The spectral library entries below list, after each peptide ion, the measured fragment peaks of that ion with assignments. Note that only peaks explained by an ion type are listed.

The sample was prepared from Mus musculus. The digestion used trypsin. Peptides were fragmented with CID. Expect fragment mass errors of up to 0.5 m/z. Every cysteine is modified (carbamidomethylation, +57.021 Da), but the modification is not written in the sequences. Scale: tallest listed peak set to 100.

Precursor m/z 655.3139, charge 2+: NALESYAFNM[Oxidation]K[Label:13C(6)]
(299.14, 45) b3, (300.18, 13) y2, (414.19, 72) y3, (428.14, 38) b4, (515.19, 11) b5, (544.17, 9) y4-NH3, (561.29, 54) y4, (598.47, 10) y10(2+), (632.32, 59) y5, (633.42, 22) y5 isotope
(646.05, 93) precursor-H2O(2+), (678.26, 9) b6, (732.28, 32) b7-NH3, (733.22, 9) b7-NH3 isotope, (749.41, 19) b7, (795.44, 30) y6, (796.63, 12) y6 isotope, (882.42, 82) y7, (883.38, 38) y7 isotope, (1011.41, 100) y8
(1012.53, 28) y8 isotope, (1124.44, 26) y9
Confidence in the match: high

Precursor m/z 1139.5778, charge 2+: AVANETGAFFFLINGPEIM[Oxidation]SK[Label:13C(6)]
(387.23, 35) y3, (629.28, 8) y5, (696.46, 6) b8-H2O, (783.44, 45) y7, (784.36, 15) y7 isotope, (844.24, 19) b9-NH3, (861.37, 16) b9, (862.52, 9) b9 isotope, (880.47, 18) y8-NH3, (897.46, 100) y8
(898.54, 56) y8 isotope, (992.52, 26) y9-H2O, (1008.43, 17) b10, (1009.33, 9) b10 isotope, (1010.46, 38) y9, (1123.66, 27) y10, (1155.57, 16) b11, (1251.68, 18) b12-NH3, (1253.61, 6) y11-NH3, (1268.59, 20) b12
(1270.66, 41) y11, (1381.72, 40) b13, (1382.72, 21) b13 isotope, (1400.76, 9) y12-NH3, (1417.70, 35) y12, (1477.69, 6) b14-H2O, (1478.79, 15) b14-NH3, (1479.72, 16) b14-NH3 isotope, (1495.78, 21) b14, (1496.75, 24) b14 isotope
(1534.76, 10) b15-H2O, (1564.77, 21) y13, (1635.89, 11) y14, (1793.84, 25) y16, (1794.86, 13) y16 isotope, (1891.83, 7) b18
Confidence in the match: high

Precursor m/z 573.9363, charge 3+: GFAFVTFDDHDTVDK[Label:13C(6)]
(177.12, 21) a2, (205.18, 23) b2, (276.17, 20) b3, (395.23, 9) a4, (423.26, 9) b4, (424.20, 3) b4 isotope, (522.39, 8) b5, (600.07, 26) y10(2+), (605.26, 11) b6-H2O, (606.36, 6) b6-H2O isotope
(649.31, 35) y11(2+), (723.12, 89) y12(2+), (758.44, 100) y13(2+), (770.57, 3) b7
Confidence in the match: high

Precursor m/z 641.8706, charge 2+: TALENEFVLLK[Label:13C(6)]
(266.22, 16) y2, (268.25, 7) b3-H2O, (286.19, 18) b3, (379.27, 49) y3, (380.29, 6) y3 isotope, (415.19, 17) b4, (416.17, 4) b4 isotope, (478.42, 26) y4, (479.42, 4) y4 isotope, (511.23, 4) b5-H2O
(529.18, 5) b5, (555.91, 100) y9(2+), (625.44, 43) y5, (626.39, 9) y5 isotope, (630.31, 5) a6, (632.73, 20) precursor-H2O(2+), (658.27, 8) b6, (754.46, 20) y6, (755.57, 9) y6 isotope, (787.36, 5) b7-H2O
(788.29, 9) b7-NH3, (805.48, 8) b7, (806.36, 4) b7 isotope, (868.52, 67) y7, (869.57, 34) y7 isotope, (887.31, 17) b8-NH3, (888.36, 8) b8-NH3 isotope, (904.44, 21) b8, (905.26, 5) b8 isotope, (997.56, 65) y8
(998.47, 36) y8 isotope, (1000.51, 8) b9-NH3, (1017.52, 8) b9, (1018.46, 6) b9 isotope, (1110.67, 51) y9, (1111.59, 40) y9 isotope, (1130.60, 26) b10, (1131.68, 15) b10 isotope
Confidence in the match: high